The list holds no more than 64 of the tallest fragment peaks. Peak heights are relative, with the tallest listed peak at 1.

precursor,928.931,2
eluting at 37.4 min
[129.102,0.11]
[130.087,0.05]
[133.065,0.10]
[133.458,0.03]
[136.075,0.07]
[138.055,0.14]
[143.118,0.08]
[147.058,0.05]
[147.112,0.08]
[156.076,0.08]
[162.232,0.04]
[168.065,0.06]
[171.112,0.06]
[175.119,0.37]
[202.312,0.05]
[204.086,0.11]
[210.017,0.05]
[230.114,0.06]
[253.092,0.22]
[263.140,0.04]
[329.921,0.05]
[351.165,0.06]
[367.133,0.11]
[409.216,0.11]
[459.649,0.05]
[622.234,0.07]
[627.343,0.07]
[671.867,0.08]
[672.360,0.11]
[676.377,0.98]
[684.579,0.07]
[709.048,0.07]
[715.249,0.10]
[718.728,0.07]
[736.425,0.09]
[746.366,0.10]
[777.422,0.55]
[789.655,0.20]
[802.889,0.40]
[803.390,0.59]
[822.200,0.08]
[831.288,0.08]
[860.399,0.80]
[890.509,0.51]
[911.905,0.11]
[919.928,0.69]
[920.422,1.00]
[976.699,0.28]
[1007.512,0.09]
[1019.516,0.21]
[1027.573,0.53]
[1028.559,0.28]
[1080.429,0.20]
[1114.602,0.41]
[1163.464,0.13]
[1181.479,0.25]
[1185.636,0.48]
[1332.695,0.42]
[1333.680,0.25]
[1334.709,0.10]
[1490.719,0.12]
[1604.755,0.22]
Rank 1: HN[+0.9840]NC[+71.0371]MASHLTPAVYAR
Match probability: 0.99
Modifications: deamidation on N2 and propionamide on C4; Theoretical neutral mass: 1855.8458 Da; Intensity explained: 69%; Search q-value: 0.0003; Measured neutral mass: 1855.847 Da
Marked peaks: 920.422: prec-NH3^2+, 676.377: y6, 860.399: y15^2+, 919.928: prec-H2O^2+, 803.390: y14^2+ isotope, 777.422: y7, 1027.573: y9, 890.509: y8, 1185.636: y11, 1114.602: y10, 802.889: y14^2+, 175.119: y1, 1181.479: b10, 253.092: b2, 1604.755: y14, 1080.429: b9, 1163.464: b10-H2O, 1490.719: y13, 367.133: b3, 409.216: y3, 143.118: int(AV-CO), 136.075: imm. Y, 171.112: int(AV), 263.140: int(VY)

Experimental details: The sample was prepared from Homo sapiens. Pathological Tau was isolated from post-mortem brain tissue of people with different tauopathies to find disease-specific molecular features. This subset compares progressive supranuclear palsy, corticobasal degeneration and Pick's disease in one brain region (Brodmann area 39). Protease used: trypsin. MS/MS on Q Exactive HF, fragmentation by HCD.